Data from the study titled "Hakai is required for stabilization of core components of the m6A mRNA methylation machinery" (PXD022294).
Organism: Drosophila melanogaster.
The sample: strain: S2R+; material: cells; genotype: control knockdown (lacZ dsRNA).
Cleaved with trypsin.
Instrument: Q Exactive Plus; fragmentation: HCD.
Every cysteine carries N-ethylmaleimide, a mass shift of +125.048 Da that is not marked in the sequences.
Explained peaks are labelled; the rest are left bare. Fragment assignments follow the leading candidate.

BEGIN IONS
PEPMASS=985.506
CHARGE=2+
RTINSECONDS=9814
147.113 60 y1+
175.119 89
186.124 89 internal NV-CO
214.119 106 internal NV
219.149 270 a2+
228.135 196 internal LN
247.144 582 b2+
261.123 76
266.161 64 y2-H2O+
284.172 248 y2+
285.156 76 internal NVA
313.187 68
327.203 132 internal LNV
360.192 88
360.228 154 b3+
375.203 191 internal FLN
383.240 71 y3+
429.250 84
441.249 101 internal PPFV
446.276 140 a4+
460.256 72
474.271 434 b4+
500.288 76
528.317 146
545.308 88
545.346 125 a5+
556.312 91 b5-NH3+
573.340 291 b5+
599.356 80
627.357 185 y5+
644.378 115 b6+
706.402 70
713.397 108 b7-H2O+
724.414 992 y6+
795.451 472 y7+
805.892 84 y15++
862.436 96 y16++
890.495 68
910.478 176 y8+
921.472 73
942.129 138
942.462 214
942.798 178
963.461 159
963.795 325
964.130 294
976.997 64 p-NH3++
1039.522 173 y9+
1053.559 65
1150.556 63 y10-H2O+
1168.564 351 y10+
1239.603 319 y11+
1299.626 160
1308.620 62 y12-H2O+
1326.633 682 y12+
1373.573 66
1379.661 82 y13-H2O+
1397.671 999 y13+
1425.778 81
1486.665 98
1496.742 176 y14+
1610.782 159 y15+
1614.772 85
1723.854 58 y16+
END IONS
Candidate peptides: {"VFLNVASAEEDAPPFVHK": "99%"}
PTMs: none
Monoisotopic mass: 1968.9945 Da
Explained intensity: 75%
Bonds covered: 15 of 17
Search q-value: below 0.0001